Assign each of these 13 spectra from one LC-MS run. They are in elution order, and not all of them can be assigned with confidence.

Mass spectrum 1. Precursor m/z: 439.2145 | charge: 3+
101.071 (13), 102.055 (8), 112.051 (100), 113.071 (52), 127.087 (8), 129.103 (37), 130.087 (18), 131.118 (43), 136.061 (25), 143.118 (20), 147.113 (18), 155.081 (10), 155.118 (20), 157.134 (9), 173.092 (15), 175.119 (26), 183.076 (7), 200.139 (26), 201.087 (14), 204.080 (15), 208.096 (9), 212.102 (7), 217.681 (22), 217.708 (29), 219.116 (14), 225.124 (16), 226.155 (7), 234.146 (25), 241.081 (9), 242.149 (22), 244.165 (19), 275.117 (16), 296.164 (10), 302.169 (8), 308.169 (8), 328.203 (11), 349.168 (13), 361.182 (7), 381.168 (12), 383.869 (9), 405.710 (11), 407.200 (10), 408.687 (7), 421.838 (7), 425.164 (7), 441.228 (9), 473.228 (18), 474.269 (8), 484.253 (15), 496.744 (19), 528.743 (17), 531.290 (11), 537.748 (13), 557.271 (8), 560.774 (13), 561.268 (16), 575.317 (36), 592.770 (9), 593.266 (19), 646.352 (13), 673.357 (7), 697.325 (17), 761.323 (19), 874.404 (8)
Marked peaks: 129.103 [y1-H2O], 234.146 [y2], 242.149 [b2], 593.266 [y10-NH3^2], 761.323 [y6], 147.113 [y1], 130.087 [y1-NH3], 473.228 [y8^2], 528.743 [y9-H2O^2], 697.325 [y6-CH4SO], 225.124 [b2-NH3], 173.092 [y3-H2O^2], 101.071 [immonium Q], 537.748 [y9^2], 349.168 [y6-CH4SO^2], 381.168 [y6^2], 592.770 [y10-H2O^2], 441.228 [y8-CH4SO^2], 874.404 [y7], 557.271 [y4], 102.055 [immonium E]
Best match: LQEALGM(ox)H(cam)ESK
Confidence: 55%
Other contenders: LQEALGM(ox)HE(cam)SK (20%)
Too few site-determining ions to place the modification firmly.
Measured neutral mass: 1314.622 Da

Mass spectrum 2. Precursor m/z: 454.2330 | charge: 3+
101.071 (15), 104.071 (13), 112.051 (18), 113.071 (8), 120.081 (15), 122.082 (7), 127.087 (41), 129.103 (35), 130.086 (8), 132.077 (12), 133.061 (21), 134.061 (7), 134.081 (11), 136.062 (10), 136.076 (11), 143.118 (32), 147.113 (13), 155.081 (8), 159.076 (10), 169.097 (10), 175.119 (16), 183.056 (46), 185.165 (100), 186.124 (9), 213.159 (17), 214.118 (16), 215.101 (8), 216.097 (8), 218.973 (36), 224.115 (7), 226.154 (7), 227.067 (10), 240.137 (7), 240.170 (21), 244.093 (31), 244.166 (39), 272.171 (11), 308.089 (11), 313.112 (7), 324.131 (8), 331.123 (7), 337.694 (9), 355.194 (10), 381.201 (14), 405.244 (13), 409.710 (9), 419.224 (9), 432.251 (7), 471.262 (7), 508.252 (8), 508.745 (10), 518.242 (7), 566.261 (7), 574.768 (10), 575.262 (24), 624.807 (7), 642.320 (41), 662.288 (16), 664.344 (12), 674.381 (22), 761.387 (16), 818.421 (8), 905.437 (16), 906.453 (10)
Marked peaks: 185.165 [a2], 244.166 [y2], 129.103 [y1-H2O], 213.159 [b2], 905.437 [y8], 761.387 [y6], 101.071 [immonium Q], 381.201 [y6^2], 147.113 [y1], 664.344 [y5], 355.194 [y3-H2O], 508.745 [y9-NH3^2], 574.768 [y10^2], 409.710 [y7^2], 130.086 [y1-NH3], 818.421 [y7], 508.252 [y9-H2O^2], 226.154 [y2-H2O], 313.112 [internal DQS-H2O], 566.261 [y10-NH3^2], 331.123 [internal DQS]
Best match: LVDQSGPPH(cam)EPK
Confidence: 65%
Other contenders: LVDQSGPPHE(cam)PK (5%)
Too few site-determining ions to place the modification firmly.
Measured neutral mass: 1359.677 Da

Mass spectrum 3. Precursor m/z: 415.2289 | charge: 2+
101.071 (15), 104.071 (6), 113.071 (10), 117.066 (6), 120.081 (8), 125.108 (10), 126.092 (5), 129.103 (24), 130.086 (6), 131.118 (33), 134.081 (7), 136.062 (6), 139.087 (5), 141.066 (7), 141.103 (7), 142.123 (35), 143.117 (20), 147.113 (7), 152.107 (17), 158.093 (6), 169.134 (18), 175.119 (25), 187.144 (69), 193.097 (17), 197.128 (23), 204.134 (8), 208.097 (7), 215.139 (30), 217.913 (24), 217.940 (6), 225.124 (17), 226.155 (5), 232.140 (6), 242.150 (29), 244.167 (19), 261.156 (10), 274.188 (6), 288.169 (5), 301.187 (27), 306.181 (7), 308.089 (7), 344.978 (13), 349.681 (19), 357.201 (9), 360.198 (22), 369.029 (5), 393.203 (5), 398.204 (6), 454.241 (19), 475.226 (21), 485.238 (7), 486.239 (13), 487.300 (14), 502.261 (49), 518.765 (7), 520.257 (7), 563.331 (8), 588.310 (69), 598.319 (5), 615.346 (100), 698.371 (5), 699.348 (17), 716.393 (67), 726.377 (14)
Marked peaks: 588.310 [y5], 242.150 [b2], 175.119 [y1], 101.071 [a1], 485.238 [b4], 232.140 [y2], 158.093 [y1-NH3], 598.319 [b5]
Best match: (cam)-ALNELGR
Confidence: 35%
Other contenders: none found
Measured neutral mass: 828.443 Da

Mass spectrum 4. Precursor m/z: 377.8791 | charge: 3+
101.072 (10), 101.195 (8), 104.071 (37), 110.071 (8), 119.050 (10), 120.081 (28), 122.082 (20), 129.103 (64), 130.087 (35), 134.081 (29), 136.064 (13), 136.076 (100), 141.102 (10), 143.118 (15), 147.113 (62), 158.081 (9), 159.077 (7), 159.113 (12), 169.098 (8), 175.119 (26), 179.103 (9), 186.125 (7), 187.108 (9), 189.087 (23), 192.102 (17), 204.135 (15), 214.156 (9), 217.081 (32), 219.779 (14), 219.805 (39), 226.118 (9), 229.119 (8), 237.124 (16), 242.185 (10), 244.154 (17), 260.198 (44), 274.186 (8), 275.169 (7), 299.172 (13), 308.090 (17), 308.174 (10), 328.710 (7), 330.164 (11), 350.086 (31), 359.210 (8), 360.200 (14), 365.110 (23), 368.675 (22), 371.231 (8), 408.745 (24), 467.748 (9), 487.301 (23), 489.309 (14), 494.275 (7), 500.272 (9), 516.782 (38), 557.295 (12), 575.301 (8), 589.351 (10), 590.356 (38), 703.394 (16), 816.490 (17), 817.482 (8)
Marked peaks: 129.103 [y1-H2O], 147.113 [y1], 260.198 [y2], 516.782 [y8^2], 130.087 [y1-NH3], 408.745 [y6^2], 816.490 [y6], 703.394 [y5], 557.295 [y4-H2O], 159.113 [a2], 330.164 [internal SEL], 242.185 [y2-H2O], 187.108 [b2], 169.098 [b2-H2O], 371.231 [y3-H2O], 575.301 [y4]
Best match: VSELKE(cam)ELK
Confidence: 60%
Other contenders: VSELKEE(cam)LK (15%)
Too few site-determining ions to place the modification firmly.
Measured neutral mass: 1130.615 Da

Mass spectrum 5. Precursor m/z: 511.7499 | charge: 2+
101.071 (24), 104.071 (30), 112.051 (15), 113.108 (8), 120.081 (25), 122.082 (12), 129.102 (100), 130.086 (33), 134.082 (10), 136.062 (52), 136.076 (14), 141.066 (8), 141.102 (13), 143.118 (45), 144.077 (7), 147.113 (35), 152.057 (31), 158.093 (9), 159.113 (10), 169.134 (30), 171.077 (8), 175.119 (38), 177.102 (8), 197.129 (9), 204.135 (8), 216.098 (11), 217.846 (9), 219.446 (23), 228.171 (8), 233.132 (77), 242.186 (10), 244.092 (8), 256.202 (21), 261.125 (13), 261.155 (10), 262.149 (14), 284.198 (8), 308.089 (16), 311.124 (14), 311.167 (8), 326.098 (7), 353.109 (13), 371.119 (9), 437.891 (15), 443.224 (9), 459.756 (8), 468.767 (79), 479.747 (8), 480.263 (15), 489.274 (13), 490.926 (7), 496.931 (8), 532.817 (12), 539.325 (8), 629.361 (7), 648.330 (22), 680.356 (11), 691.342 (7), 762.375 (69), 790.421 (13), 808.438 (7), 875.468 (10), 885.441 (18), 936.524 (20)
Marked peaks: 233.132 [a2], 762.375 [y6], 175.119 [y1], 648.330 [y5], 262.149 [y2], 261.125 [b2], 875.468 [y7], 158.093 [y1-NH3], 197.129 [b2-CH4SO], 479.747 [precursor-CH4SO^2]
Best match: M(ox)INTD(cam)LSR
Confidence: 70%
Other contenders: none found
Measured neutral mass: 1021.485 Da

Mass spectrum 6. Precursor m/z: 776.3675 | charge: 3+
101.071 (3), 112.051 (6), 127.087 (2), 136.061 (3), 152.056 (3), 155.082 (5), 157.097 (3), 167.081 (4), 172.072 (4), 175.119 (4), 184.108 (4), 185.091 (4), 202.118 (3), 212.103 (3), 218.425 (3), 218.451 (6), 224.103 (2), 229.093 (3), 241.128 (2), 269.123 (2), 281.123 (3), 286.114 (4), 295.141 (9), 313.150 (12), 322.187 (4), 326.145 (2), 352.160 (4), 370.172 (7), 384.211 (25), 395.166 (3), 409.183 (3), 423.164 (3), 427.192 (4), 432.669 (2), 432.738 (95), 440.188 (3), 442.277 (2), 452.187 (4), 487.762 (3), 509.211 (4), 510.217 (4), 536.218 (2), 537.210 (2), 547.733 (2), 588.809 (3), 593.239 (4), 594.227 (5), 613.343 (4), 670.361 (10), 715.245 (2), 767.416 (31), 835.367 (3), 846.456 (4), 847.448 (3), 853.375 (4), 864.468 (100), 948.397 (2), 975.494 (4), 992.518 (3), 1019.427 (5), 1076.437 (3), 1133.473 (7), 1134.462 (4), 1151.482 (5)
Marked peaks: 864.468 [y10], 432.738 [y10^2], 767.416 [y9], 384.211 [y9^2], 313.150 [internal PSQ], 670.361 [y8], 295.141 [internal PSQ-H2O], 1133.473 [b17-H2O], 370.172 [internal GPSQ], 1151.482 [b17], 155.082 [internal GP], 1019.427 [b15-H2O], 427.192 [internal PGGGSA], 175.119 [y1], 593.239 [b9-H2O], 286.114 [b4], 185.091 [internal PS], 975.494 [y11-NH3], 167.081 [internal PS-H2O], 172.072 [b2], 613.343 [y7], 212.103 [internal GGP], 157.097 [internal PS-CO], 101.071 [immonium Q], 847.448 [y10-NH3], 992.518 [y11], 588.809 [y13^2], 440.188 [b6], 229.093 [b3], 269.123 [internal GGGP], 948.397 [b14-H2O], 442.277 [y4], 127.087 [internal GP-CO], 326.145 [internal PGGGG], 536.218 [b8-H2O]
Best match: (cam)-GGGGPGGGGPGGGSAGGPSQPPGGGGPGIR
Confidence: 30%
Other contenders: none found
Measured neutral mass: 2326.081 Da

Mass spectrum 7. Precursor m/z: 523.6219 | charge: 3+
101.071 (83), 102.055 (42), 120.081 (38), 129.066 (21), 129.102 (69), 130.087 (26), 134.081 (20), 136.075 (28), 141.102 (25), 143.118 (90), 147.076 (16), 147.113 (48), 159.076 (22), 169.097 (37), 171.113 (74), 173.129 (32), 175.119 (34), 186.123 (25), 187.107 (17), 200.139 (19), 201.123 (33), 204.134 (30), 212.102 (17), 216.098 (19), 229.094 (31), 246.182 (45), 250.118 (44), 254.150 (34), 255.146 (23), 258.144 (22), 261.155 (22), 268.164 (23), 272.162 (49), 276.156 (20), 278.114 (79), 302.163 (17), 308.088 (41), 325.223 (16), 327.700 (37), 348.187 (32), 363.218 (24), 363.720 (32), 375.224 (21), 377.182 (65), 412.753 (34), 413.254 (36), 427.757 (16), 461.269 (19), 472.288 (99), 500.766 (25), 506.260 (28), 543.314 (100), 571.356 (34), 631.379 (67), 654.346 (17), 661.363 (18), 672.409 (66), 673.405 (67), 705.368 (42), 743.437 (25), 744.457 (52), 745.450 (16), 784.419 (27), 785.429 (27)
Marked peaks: 543.314 [y5], 101.071 [immonium Q], 129.102 [y1-H2O], 272.162 [y5^2], 147.113 [y1], 102.055 [immonium E], 785.429 [y7], 784.419 [b6], 130.087 [y1-NH3], 186.123 [b1], 268.164 [b2-NH3], 258.144 [y2-H2O], 375.224 [y3], 276.156 [y2], 654.346 [y6-H2O]
Best match: (cam)-KVIEEQLEPAVEK
Confidence: 75%
Other contenders: K(cam)VIEEQLEPAVEK (5%)
Too few site-determining ions to place the modification firmly.
Measured neutral mass: 1567.844 Da

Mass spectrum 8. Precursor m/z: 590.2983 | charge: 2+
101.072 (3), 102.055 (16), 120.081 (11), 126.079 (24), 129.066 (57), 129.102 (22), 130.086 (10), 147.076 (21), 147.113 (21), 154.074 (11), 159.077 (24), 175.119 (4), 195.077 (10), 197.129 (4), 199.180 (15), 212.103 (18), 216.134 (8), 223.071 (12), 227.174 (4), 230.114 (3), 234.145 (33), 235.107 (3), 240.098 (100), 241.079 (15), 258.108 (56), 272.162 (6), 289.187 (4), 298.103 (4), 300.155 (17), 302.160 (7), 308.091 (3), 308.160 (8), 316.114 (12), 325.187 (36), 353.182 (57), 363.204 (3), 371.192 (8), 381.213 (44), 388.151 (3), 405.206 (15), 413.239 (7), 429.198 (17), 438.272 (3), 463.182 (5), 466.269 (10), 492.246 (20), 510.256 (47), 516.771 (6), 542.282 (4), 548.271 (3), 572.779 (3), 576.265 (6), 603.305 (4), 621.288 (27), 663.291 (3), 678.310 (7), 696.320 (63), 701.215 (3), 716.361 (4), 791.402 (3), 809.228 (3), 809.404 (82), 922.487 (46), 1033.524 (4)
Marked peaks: 240.098 [b2-H2O], 809.404 [y6], 696.320 [y5], 353.182 [b3-H2O], 258.108 [b2], 510.256 [y4], 922.487 [y7], 381.213 [y3], 234.145 [y2], 129.102 [y1-H2O], 147.113 [y1], 492.246 [y4-H2O], 429.198 [internal LE(cam)E], 300.155 [internal LE(cam)], 102.055 [a1], 241.079 [b2-NH3], 405.206 [y6^2], 199.180 [internal IL-CO], 316.114 [internal E(cam)E], 120.081 [immonium F], 130.086 [y1-NH3], 466.269 [b4-H2O], 216.134 [y2-H2O], 371.192 [b3], 413.239 [internal ILE(cam)], 678.310 [y5-H2O], 576.265 [internal LE(cam)EF], 516.771 [y8-H2O^2], 272.162 [internal LE(cam)-CO], 463.182 [internal E(cam)EF], 227.174 [internal IL], 298.103 [internal E(cam)E-H2O], 542.282 [internal ILE(cam)E], 1033.524 [y8-NH3], 230.114 [a2], 235.107 [internal FS], 363.204 [y3-H2O], 101.072 [immonium Q]
Best match: EQILE(cam)EFSK
Confidence: 75%
Other contenders: none found
Measured neutral mass: 1178.582 Da

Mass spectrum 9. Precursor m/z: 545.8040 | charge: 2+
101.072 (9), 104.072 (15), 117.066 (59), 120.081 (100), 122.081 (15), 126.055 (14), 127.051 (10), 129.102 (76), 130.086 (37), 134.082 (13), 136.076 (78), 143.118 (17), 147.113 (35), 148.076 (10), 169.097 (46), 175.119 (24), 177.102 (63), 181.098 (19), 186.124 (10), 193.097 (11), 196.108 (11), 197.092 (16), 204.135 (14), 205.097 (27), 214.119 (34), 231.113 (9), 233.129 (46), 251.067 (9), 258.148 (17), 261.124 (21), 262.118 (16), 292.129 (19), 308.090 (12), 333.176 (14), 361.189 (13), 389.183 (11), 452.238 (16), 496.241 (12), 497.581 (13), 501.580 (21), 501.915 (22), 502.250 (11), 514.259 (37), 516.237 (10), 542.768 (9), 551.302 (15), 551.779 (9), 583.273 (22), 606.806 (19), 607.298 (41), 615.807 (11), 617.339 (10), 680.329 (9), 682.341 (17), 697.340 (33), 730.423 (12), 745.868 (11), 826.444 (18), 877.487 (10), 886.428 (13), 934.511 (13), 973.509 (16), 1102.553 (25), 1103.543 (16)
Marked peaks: 120.081 [immonium F], 129.102 [a1], 214.119 [b2], 175.119 [y1], 361.189 [b3], 934.511 [y8], 730.423 [y6], 196.108 [b2-H2O], 877.487 [y7], 186.124 [a2], 617.339 [y5], 101.072 [immonium Q]
Best match: (cam)-VGFLQISNR
Confidence: 70%
Other contenders: none found
Measured neutral mass: 1089.593 Da

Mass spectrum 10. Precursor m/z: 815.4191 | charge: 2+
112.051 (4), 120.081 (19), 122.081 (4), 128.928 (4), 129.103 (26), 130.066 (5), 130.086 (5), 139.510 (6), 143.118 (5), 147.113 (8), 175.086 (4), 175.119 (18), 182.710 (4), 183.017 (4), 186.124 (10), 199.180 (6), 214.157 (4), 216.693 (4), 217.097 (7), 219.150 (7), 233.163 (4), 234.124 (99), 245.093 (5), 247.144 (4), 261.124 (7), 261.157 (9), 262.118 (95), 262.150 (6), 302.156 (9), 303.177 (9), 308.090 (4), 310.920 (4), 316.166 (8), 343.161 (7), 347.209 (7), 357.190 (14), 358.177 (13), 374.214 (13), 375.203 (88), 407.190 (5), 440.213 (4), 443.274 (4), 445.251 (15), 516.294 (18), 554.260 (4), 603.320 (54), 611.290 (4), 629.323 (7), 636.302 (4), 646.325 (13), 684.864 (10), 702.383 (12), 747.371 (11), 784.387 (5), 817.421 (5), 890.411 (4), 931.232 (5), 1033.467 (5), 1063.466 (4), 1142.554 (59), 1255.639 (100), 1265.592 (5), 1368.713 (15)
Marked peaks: 1255.639 [y12], 234.124 [a2], 262.118 [b2], 375.203 [b3], 1142.554 [y11], 120.081 [immonium F], 175.119 [y1], 516.294 [y5], 1368.713 [y13], 445.251 [y4], 357.190 [b3-H2O], 374.214 [y3], 358.177 [b3-NH3], 702.383 [y7], 684.864 [y13^2], 261.157 [internal FI], 303.177 [y2], 347.209 [a3], 245.093 [b2-NH3], 233.163 [internal FI-CO], 440.213 [internal LDQT(-h2o)]
Best match: NFILDQT(-h2o)NVSAAAQR
Confidence: 75%
Other contenders: NFILD(-h2o)QTNVSAAAQR (10%)
Too few site-determining ions to place the modification firmly.
Measured neutral mass: 1628.824 Da

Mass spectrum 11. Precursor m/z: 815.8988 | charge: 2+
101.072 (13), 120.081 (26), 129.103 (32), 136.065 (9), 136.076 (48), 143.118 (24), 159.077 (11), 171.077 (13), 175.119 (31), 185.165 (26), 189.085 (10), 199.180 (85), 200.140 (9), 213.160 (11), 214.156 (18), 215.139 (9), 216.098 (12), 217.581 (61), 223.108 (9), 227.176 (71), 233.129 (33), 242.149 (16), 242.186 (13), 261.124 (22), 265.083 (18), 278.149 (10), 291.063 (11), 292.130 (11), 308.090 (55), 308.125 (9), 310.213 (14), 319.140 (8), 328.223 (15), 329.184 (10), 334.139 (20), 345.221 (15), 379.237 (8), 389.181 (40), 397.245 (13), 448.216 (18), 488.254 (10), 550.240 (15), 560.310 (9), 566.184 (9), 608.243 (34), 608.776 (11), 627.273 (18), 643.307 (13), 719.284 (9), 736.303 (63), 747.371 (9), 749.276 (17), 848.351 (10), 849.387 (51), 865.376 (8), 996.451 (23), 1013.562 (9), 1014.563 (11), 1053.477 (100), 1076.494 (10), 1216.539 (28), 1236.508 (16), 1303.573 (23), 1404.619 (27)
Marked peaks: 1053.477 [y8], 199.180 [a2], 227.176 [b2], 736.303 [y5], 849.387 [y6], 136.076 [immonium Y], 608.243 [y4], 175.119 [y1], 1216.539 [y9], 1404.619 [y11], 120.081 [immonium F], 1303.573 [y10], 996.451 [y7], 214.156 [internal IQ-CO], 448.216 [y3], 242.149 [internal IQ], 328.223 [b3], 310.213 [b3-H2O], 171.077 [internal TS-H2O], 101.072 [immonium Q], 397.245 [b4-H2O], 608.776 [y9^2], 189.085 [internal TS], 308.125 [internal SYG], 215.139 [internal LT], 719.284 [y5-NH3], 560.310 [b5-H2O]
Best match: LLTSYGFIQC(cam)SE(cam)R
Confidence: 75%
Other contenders: none found
Measured neutral mass: 1629.783 Da

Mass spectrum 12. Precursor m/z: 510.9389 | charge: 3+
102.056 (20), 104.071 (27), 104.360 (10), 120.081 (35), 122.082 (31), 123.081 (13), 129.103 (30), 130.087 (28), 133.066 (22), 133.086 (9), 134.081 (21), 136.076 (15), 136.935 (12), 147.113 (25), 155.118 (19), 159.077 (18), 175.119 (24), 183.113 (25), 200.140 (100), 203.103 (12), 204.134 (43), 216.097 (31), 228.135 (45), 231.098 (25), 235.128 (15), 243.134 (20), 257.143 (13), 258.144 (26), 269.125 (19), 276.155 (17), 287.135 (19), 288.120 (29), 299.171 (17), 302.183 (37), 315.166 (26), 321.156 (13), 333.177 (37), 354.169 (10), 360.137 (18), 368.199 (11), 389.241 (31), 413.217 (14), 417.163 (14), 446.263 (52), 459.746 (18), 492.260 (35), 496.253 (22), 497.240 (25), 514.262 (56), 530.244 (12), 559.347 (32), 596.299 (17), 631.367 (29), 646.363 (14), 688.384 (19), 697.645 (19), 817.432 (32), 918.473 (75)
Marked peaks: 200.140 [a2], 918.473 [y7], 514.262 [b5], 446.263 [y3], 228.135 [b2], 333.177 [y2], 817.432 [y6], 559.347 [y4], 216.097 [internal NT], 129.103 [y1-H2O], 130.087 [y1-NH3], 315.166 [y2-H2O], 147.113 [y1], 231.098 [internal TE], 497.240 [b5-NH3], 496.253 [b5-H2O], 102.056 [immonium E], 243.134 [internal EI], 688.384 [y5], 287.135 [internal ANT], 269.125 [internal ANT-H2O], 459.746 [y7^2], 299.171 [b3], 596.299 [b6-NH3], 413.217 [b4], 203.103 [internal TE-CO]
Best match: NLANTVTEEILE(cam)K
Confidence: 70%
Other contenders: none found
Measured neutral mass: 1529.795 Da

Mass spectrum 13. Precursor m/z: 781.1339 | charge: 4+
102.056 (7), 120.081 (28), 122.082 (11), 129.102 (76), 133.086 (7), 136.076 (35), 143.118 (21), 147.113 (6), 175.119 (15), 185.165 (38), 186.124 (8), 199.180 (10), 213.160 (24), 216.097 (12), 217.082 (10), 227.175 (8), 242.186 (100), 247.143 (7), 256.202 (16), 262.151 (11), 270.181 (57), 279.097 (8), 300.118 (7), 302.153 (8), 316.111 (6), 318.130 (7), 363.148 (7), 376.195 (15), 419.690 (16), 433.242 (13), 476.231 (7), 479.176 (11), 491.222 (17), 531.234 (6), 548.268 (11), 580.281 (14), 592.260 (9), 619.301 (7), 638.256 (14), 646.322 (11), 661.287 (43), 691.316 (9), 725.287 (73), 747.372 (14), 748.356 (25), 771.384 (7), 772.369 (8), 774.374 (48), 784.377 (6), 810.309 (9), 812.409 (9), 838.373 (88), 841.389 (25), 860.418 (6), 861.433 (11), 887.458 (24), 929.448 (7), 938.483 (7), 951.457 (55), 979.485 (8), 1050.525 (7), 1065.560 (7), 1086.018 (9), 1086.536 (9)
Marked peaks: 242.186 [a2], 838.373 [y7], 129.102 [a1], 725.287 [y6], 270.181 [b2], 951.457 [y8], 774.374 [y7-CH4SO], 661.287 [y6-CH4SO], 185.165 [internal VI-CO], 136.076 [immonium Y], 748.356 [b6], 887.458 [y8-CH4SO], 213.160 [internal VI], 491.222 [y4], 419.690 [y7^2], 175.119 [y1], 376.195 [y3], 638.256 [y5], 433.242 [b3], 216.097 [internal SQ], 548.268 [b4], 861.433 [b7], 479.176 [internal YDAE], 262.151 [y2], 199.180 [internal IL-CO], 217.082 [internal TD], 812.409 [b14-NH3^2], 279.097 [internal YD], 227.175 [internal IL], 979.485 [b17^2], 771.384 [b13^2], 102.056 [immonium E], 300.118 [internal TDT-H2O], 318.130 [internal TDT], 363.148 [y6^2], 476.231 [y8^2], 1050.525 [y9], 619.301 [b5]
Best match: (cam)-VLYDAEISQIHQSVTDTNVILSM(ox)DNSR
Confidence: 70%
Other contenders: none found
Measured neutral mass: 3120.506 Da

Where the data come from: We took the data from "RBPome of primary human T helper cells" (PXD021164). Sample from Homo sapiens. The study maps RNA-binding proteins (the RBPome) of primary T helper cells by UV crosslinking followed by oligo-dT RNA interactome capture and orthogonal organic phase separation. This human RNA interactome capture subset compares UV-crosslinked with non-crosslinked CD4+ T cell blasts cultured under TH0 conditions from separate donors, plus one induced regulatory T cell sample. Experimental condition: material: CD4+ T helper cells (TH0 culture); treatment: UV crosslinking; extract: oligo-dT RNA interactome capture eluate, RNase treated. The protein sample was treated with trypsin for digestion. Data were collected with HCD fragmentation on Q Exactive HF.